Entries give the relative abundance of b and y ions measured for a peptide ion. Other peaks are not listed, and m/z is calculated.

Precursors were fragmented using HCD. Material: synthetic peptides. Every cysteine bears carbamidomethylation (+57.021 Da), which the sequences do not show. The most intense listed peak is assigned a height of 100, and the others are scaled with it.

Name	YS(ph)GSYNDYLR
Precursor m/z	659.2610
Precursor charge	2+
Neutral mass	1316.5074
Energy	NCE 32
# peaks
175.119/39 y1
288.203/21 y2
331.069/15 b2
422.203/6 y6(2+)
451.266/66 y3
566.293/42 y4
680.336/100 y5
843.400/64 y6
930.432/56 y7
987.453/70 y8
1154.451/7 y9
//

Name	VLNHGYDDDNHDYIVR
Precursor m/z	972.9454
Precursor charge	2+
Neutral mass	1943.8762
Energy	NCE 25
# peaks
175.119/22 y1
274.187/12 y2
387.271/17 y3
464.262/27 b4
521.283/23 b5
550.335/67 y4
665.362/13 y5
684.346/19 b6
741.318/25 y12(2+)
799.373/27 b7
809.848/88 y13(2+)
866.869/100 y14(2+)
914.400/23 b8
916.464/37 y7
923.411/26 y15(2+)
1029.427/35 b9
1031.490/26 y8
1143.470/7 b10
1146.517/33 y9
1261.544/28 y10
1395.556/39 b12
1424.608/32 y11
1481.629/75 y12
//

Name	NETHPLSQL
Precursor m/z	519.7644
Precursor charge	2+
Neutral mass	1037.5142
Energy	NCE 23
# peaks
132.102/62 y1
244.093/58 b2
260.160/19 y2
345.140/3 b3
346.672/6 b6(2+)
347.193/18 y3
390.188/12 b7(2+)
454.217/63 b8(2+)
462.743/3 y8(2+)
482.199/35 b4
557.329/28 y5
579.252/3 b5
692.336/62 b6
694.388/7 y6
779.368/58 b7
795.436/66 y7
907.427/100 b8
924.479/7 y8
//

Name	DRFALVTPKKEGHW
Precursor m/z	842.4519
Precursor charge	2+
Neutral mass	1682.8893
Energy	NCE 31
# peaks
205.097/1 y1
272.135/6 b2
342.156/21 y2
399.178/16 y3
419.204/1 b3
490.241/2 b4
528.220/12 y4
578.846/1 b10(2+)
603.325/5 b5
643.367/4 b11(2+)
656.315/11 y5
671.878/5 b12(2+)
702.393/13 b6
740.407/100 b13(2+)
784.410/2 y6
784.938/32 y13(2+)
803.441/18 b7
881.463/17 y7
982.510/10 y8
1028.589/10 b9
1081.579/3 y9
1156.684/13 b10
1194.663/1 y10
1265.700/1 y11
1285.726/8 b11
1342.748/8 b12
1412.769/1 y12
//

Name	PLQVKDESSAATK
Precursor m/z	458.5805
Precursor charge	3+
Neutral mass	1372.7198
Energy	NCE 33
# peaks
147.113/88 y1
211.144/67 b2
248.160/79 y2
282.653/4 y6(2+)
283.687/3 b5(2+)
319.198/36 y3
339.203/100 b3
390.235/24 y4
405.721/7 b7(2+)
438.271/29 b4
449.237/9 b8(2+)
468.735/37 y9(2+)
477.267/37 y5
492.753/4 b9(2+)
518.269/30 y10(2+)
528.272/7 b10(2+)
564.299/79 y6
582.299/39 y11(2+)
638.841/97 y12(2+)
681.393/4 b6
693.341/37 y7
808.368/92 y8
936.463/61 y9
984.500/4 b9
1035.532/30 y10
1055.537/5 b10
//

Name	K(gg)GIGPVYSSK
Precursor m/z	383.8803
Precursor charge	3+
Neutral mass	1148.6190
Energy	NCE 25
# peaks
147.113/8 y1
207.129/1 b3(2+)
234.145/16 y2
235.640/2 b4(2+)
242.624/9 y4(2+)
284.166/5 b5(2+)
292.158/1 y5(2+)
300.167/28 b2
321.177/33 y3
340.684/37 y6(2+)
369.195/16 y7(2+)
413.251/26 b3
470.272/80 b4
484.240/100 y4
567.325/14 b5
583.309/38 y5
666.393/17 b6
680.361/22 y6
737.383/26 y7
//

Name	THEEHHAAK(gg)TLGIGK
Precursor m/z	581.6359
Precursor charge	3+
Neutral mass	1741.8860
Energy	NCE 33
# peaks
147.113/23 y1
204.134/82 y2
239.114/98 b2
317.218/10 y3
368.156/22 b3
374.240/35 y4
386.162/46 b6(2+)
421.681/26 b7(2+)
457.199/6 b8(2+)
486.795/10 y9(2+)
487.324/15 y5
497.199/19 b4
555.325/39 y10(2+)
578.268/11 b9(2+)
588.372/24 y6
623.854/31 y11(2+)
628.792/7 b10(2+)
634.258/45 b5
685.334/10 b11(2+)
688.376/19 y12(2+)
713.845/27 b12(2+)
752.897/100 y13(2+)
770.387/16 b13(2+)
771.317/11 b6
798.898/4 b14(2+)
821.426/5 y14(2+)
830.509/20 y7
842.354/6 b7
901.547/43 y8
913.391/9 b8
972.584/44 y9
1109.643/12 y10
//

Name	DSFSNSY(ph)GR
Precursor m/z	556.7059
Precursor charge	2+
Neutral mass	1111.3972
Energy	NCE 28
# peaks
175.119/2 y1
203.066/12 b2
232.140/6 y2
338.626/1 y5(2+)
350.135/4 b3
382.142/2 y6(2+)
437.167/4 b4
455.676/15 y7(2+)
475.170/15 y3
562.202/32 y4
676.245/46 y5
763.277/100 y6
910.345/17 y7
//